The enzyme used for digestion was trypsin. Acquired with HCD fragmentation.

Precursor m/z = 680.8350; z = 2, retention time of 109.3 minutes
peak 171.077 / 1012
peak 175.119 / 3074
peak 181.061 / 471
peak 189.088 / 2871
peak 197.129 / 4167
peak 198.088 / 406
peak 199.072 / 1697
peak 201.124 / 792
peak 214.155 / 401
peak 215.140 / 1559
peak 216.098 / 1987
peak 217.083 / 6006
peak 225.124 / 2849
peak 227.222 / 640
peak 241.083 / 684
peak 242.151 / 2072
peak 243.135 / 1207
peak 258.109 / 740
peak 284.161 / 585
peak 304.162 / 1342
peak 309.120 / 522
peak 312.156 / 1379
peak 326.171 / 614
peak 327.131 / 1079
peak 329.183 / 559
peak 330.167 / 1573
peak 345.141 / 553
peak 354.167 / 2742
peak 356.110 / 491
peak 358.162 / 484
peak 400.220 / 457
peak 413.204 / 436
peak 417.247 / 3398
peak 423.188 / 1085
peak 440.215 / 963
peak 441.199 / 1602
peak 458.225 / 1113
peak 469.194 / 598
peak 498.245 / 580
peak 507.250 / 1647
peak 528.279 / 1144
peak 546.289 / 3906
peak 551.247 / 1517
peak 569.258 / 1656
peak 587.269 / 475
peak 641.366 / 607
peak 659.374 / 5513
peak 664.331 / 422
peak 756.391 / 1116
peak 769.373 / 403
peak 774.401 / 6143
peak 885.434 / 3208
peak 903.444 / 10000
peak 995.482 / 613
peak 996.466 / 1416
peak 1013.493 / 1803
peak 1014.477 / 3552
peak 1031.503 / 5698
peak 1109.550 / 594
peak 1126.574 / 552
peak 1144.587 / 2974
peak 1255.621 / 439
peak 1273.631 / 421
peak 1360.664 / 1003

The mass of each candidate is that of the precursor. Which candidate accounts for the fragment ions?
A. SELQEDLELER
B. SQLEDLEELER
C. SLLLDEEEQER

A.

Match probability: 99%
Interpreted peaks: 175.119 [y1], 189.088 [a2], 199.072 [b2-18], 214.155 [internal LQ-28], 215.140 [internal EL-28], 217.083 [b2], 225.124 [internal EL-18], 242.151 [internal LQ], 243.135 [internal EL], 258.109 [internal QE], 304.162 [y2], 312.156 [b3-18], 330.167 [b3], 358.162 [internal EDL], 400.220 [y3-17], 417.247 [y3], 440.215 [b4-18], 441.199 [b4-17], 458.225 [b4], 507.250 [y8-18^2], 528.279 [y4-18], 546.289 [y4], 569.258 [b5-18], 587.269 [b5], 641.366 [y5-18], 659.374 [y5], 756.391 [y6-18], 774.401 [y6], 885.434 [y7-18], 903.444 [y7], 1013.493 [y8-18], 1014.477 [y8-17], 1031.503 [y8], 1126.574 [y9-18], 1144.587 [y9], 1255.621 [y10-18], 1273.631 [y10], 1360.664 [precursor]